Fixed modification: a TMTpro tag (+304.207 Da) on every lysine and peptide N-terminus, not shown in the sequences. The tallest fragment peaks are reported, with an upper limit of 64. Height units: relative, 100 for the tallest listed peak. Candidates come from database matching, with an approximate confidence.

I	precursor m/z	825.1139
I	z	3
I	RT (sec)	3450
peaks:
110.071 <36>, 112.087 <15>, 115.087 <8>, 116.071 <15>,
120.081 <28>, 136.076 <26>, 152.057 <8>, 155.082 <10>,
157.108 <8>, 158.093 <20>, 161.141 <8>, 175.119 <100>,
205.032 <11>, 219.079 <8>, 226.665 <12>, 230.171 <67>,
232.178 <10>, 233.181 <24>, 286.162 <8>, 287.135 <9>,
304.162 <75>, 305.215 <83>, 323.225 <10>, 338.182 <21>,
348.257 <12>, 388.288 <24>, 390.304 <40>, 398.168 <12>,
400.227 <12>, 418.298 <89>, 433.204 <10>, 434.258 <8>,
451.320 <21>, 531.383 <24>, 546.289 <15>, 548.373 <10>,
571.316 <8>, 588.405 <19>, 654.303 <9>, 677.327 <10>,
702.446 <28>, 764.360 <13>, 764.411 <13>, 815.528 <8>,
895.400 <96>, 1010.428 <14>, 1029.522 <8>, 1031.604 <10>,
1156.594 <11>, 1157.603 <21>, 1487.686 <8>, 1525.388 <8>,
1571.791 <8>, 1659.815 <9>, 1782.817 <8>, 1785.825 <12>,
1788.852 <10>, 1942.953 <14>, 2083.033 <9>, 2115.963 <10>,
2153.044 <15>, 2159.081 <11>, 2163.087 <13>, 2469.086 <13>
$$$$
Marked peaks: [(112.09, "imm R-NH3"), (157.11, "y1-H2O"), (158.09, "y1-NH3"), (175.12, "y1"), (219.08, "MS internal"), (287.14, "y2-NH3"), (304.16, "y2"), (305.22, "whole tag"), (390.30, "a1"), (418.30, "b1"), (433.20, "y3"), (531.38, "b2"), (546.29, "y4"), (588.41, "b3"), (677.33, "y5"), (702.45, "b4"), (764.36, "y6"), (764.41, "SEKD internal"), (815.53, "b5"), (895.40, "y7"), (1010.43, "y8"), (1031.60, "b7"), (1942.95, "y14")]
Proposed peptide: LIGNLSEKDMSMLEER
Conf.: firm, 99%
Other contenders: none in contention
Mods: only the fixed ones
Formula: C93[13C]14H183N23[15N]4O34S2
Intensity explained: 55%
Bond coverage: 14 of 15
Protein match: Cytoskeleton-associated protein 5 (CKAP5, Q14008)
Protein positions: 1404-1419
Taxon: Homo sapiens
Neutral mass: 2472.320 Da
Order not shown by the fragments: S6-E7

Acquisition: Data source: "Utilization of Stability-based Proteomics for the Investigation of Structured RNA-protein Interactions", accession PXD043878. Species sampled: Homo sapiens. Sample conditions: strain: LNCaP; material: nuclear lysate. The peptides result from digestion with trypsin. Peptides were fragmented with HCD and the spectra were recorded on Orbitrap Exploris 480.